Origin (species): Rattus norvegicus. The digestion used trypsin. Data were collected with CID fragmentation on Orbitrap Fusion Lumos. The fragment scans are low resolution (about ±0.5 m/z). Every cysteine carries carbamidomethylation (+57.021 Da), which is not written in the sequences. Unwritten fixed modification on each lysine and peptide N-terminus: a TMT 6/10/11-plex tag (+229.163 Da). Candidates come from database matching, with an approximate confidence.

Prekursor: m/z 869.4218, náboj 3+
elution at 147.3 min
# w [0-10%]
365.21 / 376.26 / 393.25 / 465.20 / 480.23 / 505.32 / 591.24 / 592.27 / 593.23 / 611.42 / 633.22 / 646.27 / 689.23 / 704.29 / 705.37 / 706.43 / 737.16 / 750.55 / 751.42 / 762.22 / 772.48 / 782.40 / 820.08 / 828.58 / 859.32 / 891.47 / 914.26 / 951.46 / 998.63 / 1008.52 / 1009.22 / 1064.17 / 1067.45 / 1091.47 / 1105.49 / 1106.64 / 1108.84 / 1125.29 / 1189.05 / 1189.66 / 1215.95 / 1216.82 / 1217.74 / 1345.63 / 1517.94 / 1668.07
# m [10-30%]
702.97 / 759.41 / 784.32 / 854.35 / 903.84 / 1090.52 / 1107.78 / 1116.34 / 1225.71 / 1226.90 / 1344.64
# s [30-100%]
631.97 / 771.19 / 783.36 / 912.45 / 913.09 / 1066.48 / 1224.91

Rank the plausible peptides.
YSMGDAPDYDRSQWLSEK - 99%

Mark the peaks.
y1	376.26
y2	505.32
y3	592.27
y4	705.37
y5	891.47
y7	1106.64
y8++	631.97
y10++	771.19
y11++	828.58
y13++	912.45
y15++	998.63
y16++	1064.17
y17++	1107.78
b1	393.25
b2	480.23
b3	611.42
b5	783.36
b6	854.35
b8	1066.48
b10	1344.64
b17++	1116.34
a1	365.21
y13-H2O++ or y13-NH3++	903.84
y4 isotope	706.43
b5 isotope	784.32
b8 isotope	1067.45
b10 isotope	1345.63

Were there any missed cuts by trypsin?
1, after R11.

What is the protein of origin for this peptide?
Glutathione S-transferase Mu 2 (Gstm2, P08010), residues 33 to 50; it is shared, with other genes numbering 1.

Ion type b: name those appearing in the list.
b1, b2, b3, b5, b6, b8, b10 and b17.